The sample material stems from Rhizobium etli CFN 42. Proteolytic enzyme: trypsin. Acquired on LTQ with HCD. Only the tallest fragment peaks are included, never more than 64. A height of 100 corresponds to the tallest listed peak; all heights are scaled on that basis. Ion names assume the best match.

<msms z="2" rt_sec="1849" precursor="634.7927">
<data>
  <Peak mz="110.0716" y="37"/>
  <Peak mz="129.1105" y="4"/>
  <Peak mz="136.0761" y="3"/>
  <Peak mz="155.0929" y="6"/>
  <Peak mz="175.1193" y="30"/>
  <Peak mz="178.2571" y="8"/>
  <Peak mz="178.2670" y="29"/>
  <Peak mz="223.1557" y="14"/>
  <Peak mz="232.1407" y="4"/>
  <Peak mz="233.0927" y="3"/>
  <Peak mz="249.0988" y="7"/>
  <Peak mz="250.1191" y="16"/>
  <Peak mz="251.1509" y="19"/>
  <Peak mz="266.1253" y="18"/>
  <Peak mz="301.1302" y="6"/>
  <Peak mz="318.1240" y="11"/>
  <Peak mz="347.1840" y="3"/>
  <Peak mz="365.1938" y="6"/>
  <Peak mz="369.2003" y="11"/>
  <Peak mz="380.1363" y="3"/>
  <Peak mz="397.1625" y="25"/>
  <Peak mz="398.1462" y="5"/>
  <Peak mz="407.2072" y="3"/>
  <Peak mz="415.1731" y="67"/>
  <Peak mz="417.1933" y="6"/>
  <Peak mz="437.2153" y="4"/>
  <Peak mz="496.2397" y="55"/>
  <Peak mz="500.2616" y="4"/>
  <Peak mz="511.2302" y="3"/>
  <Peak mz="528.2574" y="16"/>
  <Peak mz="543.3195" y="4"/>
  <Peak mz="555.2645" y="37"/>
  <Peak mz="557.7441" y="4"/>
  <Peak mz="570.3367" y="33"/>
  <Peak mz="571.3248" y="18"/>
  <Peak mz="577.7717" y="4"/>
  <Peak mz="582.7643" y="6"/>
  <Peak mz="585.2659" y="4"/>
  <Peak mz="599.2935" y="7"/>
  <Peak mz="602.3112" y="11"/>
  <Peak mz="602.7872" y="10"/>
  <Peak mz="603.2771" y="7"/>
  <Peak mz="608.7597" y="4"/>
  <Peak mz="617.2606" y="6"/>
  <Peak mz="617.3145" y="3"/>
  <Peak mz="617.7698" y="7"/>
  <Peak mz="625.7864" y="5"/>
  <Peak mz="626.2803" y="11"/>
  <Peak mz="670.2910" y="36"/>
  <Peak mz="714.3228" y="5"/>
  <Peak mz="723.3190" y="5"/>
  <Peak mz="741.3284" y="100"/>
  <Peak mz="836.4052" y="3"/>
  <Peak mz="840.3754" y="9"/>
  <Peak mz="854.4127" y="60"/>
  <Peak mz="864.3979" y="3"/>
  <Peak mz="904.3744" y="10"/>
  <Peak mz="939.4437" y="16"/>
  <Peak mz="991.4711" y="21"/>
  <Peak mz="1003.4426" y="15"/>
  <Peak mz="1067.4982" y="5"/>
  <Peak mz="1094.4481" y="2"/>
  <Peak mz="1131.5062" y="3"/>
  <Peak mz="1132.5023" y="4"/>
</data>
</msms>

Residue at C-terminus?
Arginine (R)

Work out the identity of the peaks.
175.1193 (y1), 369.2003 (y3), 555.2645 (y5), 670.2910 (y6), 741.3284 (y7), 854.4127 (y8), 991.4711 (y9), 496.2397 (y9^2), 577.7717 (y10^2), 415.1731 (b3), 528.2574 (b4), 599.2935 (b5), 714.3228 (b6), 723.3190 (y7-H2O), 836.4052 (y8-H2O), 397.1625 (b3-H2O), 398.1462 (b3-NH3), 511.2302 (b4-NH3), 250.1191 (a2), 500.2616 (a4), 625.7864 (precursor-H2O^2), 626.2803 (precursor-NH3^2), 223.1557 (int HI-CO), 251.1509 (int HI), 301.1302 (int YH), 437.2153 (int HIAN[+0.9840]), 110.0716 (imm H), 136.0761 (imm Y)

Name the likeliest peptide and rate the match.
{"NYHIAN[+0.9840]GEGHR": "confident"}

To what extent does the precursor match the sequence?
The computed m/z is 634.7920; the error is therefore +1.1 ppm.

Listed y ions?
y1, y3, y5, y6, y7, y8, y9 and y10.

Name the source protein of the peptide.
Glycine dehydrogenase (decarboxylating) (gcvP, Q2K813), residues 581 to 591.

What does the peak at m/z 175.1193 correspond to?
Ion y1 is the peak at m/z 175.1193: the last residue (R), charge 1+.